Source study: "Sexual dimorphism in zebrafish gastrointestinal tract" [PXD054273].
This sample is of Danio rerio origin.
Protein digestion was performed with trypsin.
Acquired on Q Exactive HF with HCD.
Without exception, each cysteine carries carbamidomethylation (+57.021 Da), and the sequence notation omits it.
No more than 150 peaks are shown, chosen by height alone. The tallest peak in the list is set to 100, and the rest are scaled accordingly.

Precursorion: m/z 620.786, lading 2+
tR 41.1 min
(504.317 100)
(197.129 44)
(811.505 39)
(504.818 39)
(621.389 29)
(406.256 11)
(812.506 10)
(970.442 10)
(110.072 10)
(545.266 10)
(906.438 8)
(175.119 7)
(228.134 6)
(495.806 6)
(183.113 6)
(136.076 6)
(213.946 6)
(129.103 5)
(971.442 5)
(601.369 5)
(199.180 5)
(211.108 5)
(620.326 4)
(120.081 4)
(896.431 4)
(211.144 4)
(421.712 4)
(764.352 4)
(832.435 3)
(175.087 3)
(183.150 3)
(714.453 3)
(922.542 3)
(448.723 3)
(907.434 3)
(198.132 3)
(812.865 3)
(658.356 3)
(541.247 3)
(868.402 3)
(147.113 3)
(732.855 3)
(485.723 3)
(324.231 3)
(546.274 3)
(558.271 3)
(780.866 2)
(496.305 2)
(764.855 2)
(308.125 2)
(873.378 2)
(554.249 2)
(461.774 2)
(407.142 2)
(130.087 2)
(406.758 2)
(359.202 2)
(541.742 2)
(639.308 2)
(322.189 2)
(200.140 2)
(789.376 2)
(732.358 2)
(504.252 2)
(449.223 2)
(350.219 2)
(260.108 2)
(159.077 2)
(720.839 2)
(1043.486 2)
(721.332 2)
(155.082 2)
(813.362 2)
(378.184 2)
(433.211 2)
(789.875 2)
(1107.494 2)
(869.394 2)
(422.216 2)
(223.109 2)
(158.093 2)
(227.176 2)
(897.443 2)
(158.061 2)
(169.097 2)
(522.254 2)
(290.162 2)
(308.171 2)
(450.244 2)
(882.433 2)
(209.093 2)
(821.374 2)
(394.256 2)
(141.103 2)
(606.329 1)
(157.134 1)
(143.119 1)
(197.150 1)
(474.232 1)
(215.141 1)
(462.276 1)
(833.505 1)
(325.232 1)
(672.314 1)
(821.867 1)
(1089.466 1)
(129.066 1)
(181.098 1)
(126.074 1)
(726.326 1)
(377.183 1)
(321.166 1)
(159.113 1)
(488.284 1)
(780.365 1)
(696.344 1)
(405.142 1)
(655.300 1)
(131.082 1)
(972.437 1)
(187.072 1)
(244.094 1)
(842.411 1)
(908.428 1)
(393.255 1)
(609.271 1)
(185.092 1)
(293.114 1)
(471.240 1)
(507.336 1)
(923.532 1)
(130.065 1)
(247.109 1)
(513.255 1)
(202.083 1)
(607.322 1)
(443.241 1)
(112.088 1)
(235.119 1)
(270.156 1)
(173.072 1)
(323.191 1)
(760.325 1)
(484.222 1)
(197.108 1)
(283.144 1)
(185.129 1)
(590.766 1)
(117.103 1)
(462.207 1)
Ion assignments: no assignments
Proposed sequence: no reliable match
Observed mass: 1239.557 Da